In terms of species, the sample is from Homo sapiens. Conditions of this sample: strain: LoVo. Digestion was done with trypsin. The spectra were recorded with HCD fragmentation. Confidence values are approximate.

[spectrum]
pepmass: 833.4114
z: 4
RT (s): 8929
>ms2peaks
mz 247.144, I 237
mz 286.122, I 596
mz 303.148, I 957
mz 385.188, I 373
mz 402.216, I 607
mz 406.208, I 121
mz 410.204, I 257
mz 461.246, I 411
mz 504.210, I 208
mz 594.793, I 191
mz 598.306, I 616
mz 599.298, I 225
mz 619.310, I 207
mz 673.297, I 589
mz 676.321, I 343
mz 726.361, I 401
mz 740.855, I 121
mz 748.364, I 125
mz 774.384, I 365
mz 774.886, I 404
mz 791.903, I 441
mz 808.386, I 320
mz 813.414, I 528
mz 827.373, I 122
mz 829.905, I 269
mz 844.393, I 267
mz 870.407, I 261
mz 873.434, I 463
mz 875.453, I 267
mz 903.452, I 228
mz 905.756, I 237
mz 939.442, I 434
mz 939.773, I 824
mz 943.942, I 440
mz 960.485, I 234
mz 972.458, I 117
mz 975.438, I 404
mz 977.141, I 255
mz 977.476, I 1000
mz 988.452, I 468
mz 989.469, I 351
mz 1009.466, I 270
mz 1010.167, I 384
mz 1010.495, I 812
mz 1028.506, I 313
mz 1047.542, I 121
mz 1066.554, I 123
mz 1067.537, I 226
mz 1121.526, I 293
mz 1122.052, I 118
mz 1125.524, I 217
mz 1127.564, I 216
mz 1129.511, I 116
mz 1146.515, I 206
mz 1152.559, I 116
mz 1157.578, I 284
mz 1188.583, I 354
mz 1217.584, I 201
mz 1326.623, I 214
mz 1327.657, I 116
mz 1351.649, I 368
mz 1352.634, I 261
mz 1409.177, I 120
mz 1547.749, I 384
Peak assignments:
461.246 → y5+
598.306 → y6+ +H
726.361 → y7+ +Q
873.434 → y8+ +F
988.452 → y9+ +D
1188.583 → y11+ +SL
594.793 → y11++
1351.649 → y12+ +Y
676.321 → y12++
1547.749 → y14+ +PV
774.384 → y14++
1028.506 → y18++
1121.526 → y19++ +W
905.756 → y23+++
939.442 → y24+++ +T
977.141 → y25+++ +I
303.148 → b2+ +[Carbamyl]-MK
402.216 → b3+ +V
1010.167 → b25+++
829.905 → y15-H2O++
286.122 → b2-NH3+
385.188 → b3-NH3+
504.210 → internal-ITC[Carbamidomethyl]E
774.886 → y14++ iso1
939.773 → y24+++ iso1
1010.495 → b25+++ iso1
Peptide call: [Carbamyl]-MKVITC[Carbamidomethyl]EIAWHNKEPVYSLDFQHGTAGR
Assignment confidence: almost certain
Calculated monoisotopic mass: 3329.6074 Da
Intensity explained: 54%
Bond coverage: 15 of 27
Protein: Chromatin assembly factor 1 subunit B (CHAF1B, Q13112)
Residues: 1-28
Taxon: Homo sapiens